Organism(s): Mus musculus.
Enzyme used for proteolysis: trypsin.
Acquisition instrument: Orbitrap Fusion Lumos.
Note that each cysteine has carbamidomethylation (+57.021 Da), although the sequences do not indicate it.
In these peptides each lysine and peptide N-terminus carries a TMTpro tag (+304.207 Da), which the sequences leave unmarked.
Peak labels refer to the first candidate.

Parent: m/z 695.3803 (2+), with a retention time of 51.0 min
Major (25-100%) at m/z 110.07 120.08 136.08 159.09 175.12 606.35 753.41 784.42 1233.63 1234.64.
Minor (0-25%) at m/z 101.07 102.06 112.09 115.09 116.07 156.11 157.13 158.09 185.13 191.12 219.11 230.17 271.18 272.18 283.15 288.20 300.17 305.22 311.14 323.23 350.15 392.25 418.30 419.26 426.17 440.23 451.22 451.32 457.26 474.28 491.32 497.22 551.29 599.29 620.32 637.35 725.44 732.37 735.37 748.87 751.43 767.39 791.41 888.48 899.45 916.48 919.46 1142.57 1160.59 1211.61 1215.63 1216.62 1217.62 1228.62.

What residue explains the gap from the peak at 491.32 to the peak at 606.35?
The gap amounts to 115.03; the matching residue is aspartate (D) at residue mass 115.03.

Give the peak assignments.
112.09  immonium R-NH3
120.08  immonium F
136.08  immonium Y
158.09  y1-NH3+
159.09  immonium W
175.12  y1+
271.18  y2-NH3+
272.18  internal WL-CO
283.15  internal FY-CO
288.20  y2+
300.17  internal WL
305.22  intact tag
311.14  internal FY
350.15  internal YW
392.25  b1+
426.17  internal DFY
457.26  y3-NH3+
474.28  y3+
491.32  b2+
497.22  internal FYW
606.35  b3+
620.32  y4-NH3+
637.35  y4+
753.41  b4+
767.39  y5-NH3+
784.42  y5+
888.48  a5+
899.45  y6+
916.48  b5+
1215.63  b7+

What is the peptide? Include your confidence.
SVDFYWLR
Assignment confidence: 0.99

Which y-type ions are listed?
y1, y2, y3, y4, y5 and y6.

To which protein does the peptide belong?
Large ribosomal subunit protein mL65 (Mrps30, Q9D0G0), residues 199 to 206.